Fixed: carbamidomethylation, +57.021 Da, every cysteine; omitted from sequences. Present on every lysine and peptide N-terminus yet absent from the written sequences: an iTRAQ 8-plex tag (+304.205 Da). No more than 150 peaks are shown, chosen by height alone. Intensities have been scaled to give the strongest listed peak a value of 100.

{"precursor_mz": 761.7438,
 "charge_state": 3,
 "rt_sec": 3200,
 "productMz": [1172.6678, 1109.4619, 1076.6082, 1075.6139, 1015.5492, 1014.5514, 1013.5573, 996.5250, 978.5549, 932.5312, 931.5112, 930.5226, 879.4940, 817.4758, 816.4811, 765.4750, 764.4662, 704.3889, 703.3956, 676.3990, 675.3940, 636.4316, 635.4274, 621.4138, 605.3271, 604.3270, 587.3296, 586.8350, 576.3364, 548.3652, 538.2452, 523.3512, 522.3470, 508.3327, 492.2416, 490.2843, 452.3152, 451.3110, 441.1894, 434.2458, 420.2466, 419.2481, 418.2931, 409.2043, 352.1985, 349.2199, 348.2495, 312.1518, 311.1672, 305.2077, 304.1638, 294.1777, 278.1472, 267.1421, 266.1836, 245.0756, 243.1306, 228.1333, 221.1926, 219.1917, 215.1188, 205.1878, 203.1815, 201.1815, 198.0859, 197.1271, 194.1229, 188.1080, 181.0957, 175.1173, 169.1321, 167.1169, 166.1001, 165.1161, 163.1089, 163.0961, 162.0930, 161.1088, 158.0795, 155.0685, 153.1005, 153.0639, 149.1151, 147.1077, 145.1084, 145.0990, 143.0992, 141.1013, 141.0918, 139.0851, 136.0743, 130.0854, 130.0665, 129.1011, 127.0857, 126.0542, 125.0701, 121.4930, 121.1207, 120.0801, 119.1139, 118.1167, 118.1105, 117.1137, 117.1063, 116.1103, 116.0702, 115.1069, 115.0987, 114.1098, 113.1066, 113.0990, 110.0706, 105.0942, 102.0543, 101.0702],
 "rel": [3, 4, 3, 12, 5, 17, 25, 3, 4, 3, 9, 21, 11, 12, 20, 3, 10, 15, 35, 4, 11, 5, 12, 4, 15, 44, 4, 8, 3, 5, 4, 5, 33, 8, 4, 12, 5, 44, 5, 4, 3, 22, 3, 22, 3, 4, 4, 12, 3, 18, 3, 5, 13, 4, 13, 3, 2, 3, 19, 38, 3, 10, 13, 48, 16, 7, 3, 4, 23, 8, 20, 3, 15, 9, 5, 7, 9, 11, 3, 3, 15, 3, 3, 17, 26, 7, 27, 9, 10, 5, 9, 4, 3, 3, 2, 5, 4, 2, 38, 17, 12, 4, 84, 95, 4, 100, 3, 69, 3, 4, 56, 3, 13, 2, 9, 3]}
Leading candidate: NANVLNT[Phospho]PPVDELAK
Estimated confidence: 99%
Mods: phosphorylation on T7; Elemental formula: C83[13C]14H164N25[15N]2O33P; Precursor error: -1.6 ppm; Bonds covered: 14 of 14; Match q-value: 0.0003; From protein: Glutamate synthase [NADH] (Glts, M9NFH8); Protein's organism: Drosophila melanogaster
Peak identities: Imm-E (102.0543), tag reporter (113.1066), tag reporter (114.1098), tag reporter (115.1069), tag reporter (116.1103), tag reporter (117.1063), tag reporter (117.1137), tag reporter (118.1105), tag reporter (118.1167), tag reporter (119.1139), tag reporter (121.1207), internal-PPV (294.1777), whole tag (305.2077), internal-PVD (312.1518), internal-PPVD (409.2043), b1 (419.2481), internal-PVDE (441.1894), y1 (451.3110), y1 isotope (452.3152), b2 (490.2843), y2 (522.3470), y2 isotope (523.3512), internal-PPVDE (538.2452), a3 (576.3364), y8++ (586.8350), b3 (604.3270), b3 isotope (605.3271), y3 (635.4274), y3 isotope (636.4316), a4 (675.3940), a4 isotope (676.3990), b4 (703.3956), y4 (764.4662), y4 isotope (765.4750), b5 (816.4811), y5 (879.4940), b6 (930.5226), y6 (978.5549), b7-H3PO4 (1013.5573), y7 (1075.6139), y7 isotope (1076.6082), y8 (1172.6678)

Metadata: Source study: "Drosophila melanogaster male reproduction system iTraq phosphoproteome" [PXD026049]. Biological source: Drosophila melanogaster. The sample: material: male reproductive system (testis, accessory gland, ejaculatory duct, ejaculatory bulb); extract: TiO2 phosphopeptide enrichment; mixed conditions: Wolbachia wMel-infected and uninfected males, 3 replicates each. The digest was prepared with trypsin. The peptide ions were fragmented by HCD; the mass spectrometer was Q Exactive HF.